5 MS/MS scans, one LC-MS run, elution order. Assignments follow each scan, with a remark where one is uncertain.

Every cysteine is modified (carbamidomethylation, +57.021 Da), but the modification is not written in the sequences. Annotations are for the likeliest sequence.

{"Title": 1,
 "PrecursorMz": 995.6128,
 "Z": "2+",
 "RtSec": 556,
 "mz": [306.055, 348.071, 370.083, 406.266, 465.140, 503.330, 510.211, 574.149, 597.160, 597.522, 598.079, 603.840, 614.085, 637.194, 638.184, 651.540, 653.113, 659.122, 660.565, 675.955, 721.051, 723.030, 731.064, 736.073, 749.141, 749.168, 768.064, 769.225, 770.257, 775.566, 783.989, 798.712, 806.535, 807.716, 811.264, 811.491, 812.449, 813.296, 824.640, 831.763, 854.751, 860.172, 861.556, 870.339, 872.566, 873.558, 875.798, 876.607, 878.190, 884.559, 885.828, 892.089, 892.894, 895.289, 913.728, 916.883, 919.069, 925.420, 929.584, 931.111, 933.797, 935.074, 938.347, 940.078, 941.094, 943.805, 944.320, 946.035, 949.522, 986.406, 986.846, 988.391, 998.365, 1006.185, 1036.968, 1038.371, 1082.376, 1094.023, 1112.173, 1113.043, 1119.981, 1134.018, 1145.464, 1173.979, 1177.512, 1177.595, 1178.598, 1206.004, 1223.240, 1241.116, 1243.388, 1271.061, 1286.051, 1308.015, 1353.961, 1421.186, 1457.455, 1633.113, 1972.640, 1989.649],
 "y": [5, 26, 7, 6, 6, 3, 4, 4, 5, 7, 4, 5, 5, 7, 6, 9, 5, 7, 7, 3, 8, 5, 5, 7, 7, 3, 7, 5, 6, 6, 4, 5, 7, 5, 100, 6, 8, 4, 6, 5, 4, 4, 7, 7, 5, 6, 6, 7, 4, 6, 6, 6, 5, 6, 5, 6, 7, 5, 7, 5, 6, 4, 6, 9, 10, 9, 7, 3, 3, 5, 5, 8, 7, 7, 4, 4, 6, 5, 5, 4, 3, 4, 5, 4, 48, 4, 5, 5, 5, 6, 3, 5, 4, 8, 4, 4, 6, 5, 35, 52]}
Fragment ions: -
Sequence: unassigned

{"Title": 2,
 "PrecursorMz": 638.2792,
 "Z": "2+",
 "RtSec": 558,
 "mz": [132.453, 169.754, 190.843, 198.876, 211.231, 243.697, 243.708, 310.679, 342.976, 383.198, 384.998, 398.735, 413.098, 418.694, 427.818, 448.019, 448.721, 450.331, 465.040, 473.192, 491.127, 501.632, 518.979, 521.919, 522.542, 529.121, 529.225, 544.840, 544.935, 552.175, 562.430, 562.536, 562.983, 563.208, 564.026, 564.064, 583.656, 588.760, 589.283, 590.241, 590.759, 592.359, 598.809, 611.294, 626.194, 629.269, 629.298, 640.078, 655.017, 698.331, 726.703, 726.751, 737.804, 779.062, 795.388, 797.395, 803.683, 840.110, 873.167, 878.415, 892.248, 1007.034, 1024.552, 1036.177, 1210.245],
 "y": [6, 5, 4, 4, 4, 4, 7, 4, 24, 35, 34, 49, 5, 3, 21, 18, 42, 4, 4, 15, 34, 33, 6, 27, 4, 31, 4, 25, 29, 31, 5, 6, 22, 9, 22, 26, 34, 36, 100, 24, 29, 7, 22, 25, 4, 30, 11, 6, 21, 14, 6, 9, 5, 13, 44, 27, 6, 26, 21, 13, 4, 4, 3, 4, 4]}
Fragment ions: 383.198 b4-H3PO4; 529.225 y9-H2O^2; 589.283 p-H3PO4^2; 611.294 y5; 629.269 p-H2O^2; 698.331 y6; 795.388 y7; 878.415 y8-H3PO4
Sequence: AEVT(+79.97)PSQHGNR (moderate)

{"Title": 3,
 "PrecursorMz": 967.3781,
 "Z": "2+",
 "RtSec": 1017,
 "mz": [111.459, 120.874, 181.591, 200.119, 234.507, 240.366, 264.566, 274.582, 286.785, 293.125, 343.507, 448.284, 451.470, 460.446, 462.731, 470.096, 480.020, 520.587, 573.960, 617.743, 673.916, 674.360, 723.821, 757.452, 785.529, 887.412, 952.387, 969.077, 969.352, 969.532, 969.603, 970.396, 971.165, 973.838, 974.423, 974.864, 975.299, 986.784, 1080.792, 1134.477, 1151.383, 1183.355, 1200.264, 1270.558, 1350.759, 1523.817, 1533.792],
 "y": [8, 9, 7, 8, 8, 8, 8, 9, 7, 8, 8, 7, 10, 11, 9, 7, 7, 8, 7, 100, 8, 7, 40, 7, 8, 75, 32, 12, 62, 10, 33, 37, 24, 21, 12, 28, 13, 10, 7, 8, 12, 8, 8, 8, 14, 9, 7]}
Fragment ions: -
Sequence: unidentified

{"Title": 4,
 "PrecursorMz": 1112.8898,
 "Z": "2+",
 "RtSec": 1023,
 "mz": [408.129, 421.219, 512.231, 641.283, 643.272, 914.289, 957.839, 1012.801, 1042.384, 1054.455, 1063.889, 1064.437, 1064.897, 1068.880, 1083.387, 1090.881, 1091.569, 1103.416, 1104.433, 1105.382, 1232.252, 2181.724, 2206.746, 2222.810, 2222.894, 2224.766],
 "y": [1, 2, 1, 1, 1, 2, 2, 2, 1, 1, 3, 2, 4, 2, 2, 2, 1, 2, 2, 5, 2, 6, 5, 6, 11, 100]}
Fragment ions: -
Sequence: unknown

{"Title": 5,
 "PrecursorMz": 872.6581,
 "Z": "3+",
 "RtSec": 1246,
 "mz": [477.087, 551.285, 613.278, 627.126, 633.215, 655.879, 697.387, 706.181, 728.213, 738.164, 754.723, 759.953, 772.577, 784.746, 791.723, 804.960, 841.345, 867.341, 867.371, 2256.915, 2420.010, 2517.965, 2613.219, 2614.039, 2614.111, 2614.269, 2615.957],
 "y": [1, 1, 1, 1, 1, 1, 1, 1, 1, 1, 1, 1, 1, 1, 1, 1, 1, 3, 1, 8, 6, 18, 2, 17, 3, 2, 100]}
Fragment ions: -
Sequence: unassigned

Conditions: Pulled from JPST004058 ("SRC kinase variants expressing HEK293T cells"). Source species: Homo sapiens. Lysate digested with EasyPep Mini kit; phosphopeptides enriched with High-Select TiO2 kit; LC-MS/MS. Recorded for this sample: strain: HEK293T; material: cell lysate; extract: TiO2 phosphopeptide enrichment. Proteins were proteolysed with trypsin.